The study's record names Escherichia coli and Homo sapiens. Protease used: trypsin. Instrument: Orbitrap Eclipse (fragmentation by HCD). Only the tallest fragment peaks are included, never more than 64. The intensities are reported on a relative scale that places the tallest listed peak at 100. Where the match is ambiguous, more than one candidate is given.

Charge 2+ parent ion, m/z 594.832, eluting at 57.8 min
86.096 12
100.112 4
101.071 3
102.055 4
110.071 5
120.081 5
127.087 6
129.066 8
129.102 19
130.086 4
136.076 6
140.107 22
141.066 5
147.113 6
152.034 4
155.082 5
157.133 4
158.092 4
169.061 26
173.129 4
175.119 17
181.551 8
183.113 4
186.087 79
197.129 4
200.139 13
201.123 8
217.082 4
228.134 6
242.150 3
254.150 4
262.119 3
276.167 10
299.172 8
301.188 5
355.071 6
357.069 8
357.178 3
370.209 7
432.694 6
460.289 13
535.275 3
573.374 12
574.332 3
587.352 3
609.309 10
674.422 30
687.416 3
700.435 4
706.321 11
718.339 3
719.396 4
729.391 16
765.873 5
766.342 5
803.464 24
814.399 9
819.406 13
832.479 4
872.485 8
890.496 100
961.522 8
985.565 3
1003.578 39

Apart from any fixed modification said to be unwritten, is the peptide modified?
Yep: propionylation on K8.

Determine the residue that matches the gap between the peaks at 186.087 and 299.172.
The two peaks differ by 113.085; this matches leucine or isoleucine (L/I), residue mass 113.084.

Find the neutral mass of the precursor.
Taking the proton mass 1.00728 off the m/z and then multiplying by 2 gives 1187.649 Da.

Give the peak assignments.
y1 175.12; y2 276.17; y3 460.29; y4 573.37; y5 674.42; y6 803.46; y7 890.50; y8 1003.58; b2 186.09; b3 299.17; y7-18 872.49; y8-18 985.57; b2-17 169.06; a2 158.09; IS-28 internal 173.13; IS-18 internal 183.11; IS internal 201.12; SE internal 217.08; QI internal 242.15; imm. L/I 86.10; imm. Q 101.07; imm. E 102.06

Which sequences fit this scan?
GQISETLK(+56.03)TR (90%)